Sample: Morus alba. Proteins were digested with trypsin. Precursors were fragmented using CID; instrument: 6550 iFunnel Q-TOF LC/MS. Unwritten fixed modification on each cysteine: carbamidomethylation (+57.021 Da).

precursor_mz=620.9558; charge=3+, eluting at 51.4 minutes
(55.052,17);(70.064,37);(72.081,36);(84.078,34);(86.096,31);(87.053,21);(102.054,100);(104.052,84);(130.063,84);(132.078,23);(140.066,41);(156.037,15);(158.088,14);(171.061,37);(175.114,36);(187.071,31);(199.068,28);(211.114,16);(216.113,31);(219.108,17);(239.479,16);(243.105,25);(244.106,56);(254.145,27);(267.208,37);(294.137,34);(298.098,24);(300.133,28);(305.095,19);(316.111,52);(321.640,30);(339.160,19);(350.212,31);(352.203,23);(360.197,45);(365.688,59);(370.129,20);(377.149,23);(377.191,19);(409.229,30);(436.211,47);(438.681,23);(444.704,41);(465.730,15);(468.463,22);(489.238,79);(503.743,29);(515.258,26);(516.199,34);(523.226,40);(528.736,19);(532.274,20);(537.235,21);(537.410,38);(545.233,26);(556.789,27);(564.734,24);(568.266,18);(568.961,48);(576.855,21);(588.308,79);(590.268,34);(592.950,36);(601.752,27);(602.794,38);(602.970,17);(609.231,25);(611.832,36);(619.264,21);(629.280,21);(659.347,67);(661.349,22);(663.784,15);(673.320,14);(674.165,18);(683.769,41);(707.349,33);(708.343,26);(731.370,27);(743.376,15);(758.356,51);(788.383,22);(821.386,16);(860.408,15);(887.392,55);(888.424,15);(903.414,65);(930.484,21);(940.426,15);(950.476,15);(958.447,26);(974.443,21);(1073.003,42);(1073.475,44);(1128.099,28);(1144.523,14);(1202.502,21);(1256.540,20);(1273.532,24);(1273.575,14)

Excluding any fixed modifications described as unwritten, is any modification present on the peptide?
No, none to report.

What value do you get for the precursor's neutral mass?
Evaluating 3 × (m/z − 1.00728) gives 1859.846 Da.

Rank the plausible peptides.
THLYGWEADEAVENAR
Chance of being right: 99%

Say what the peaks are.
{"Imm-E": 102.054, "y4": 489.238, "y5": 588.308, "y6": 659.347, "y8": 903.414, "b7": 887.392, "int. EAD": 316.111, "b6": 758.356, "y3": 360.197, "b9": 1073.475, "Imm-V": 72.081, "Imm-L/I": 86.096, "b10++": 601.752, "b8": 958.447, "b4": 515.258, "b11": 1273.532, "b3": 352.203, "y7": 788.383, "b10": 1202.502, "y9": 974.443, "b9++": 537.235, "a2": 211.114, "b8-H2O": 940.426, "y1-NH3": 158.088}

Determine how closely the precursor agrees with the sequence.
Against the calculated m/z of 620.9552, the error is +0.9 ppm.

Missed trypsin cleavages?
No missed sites.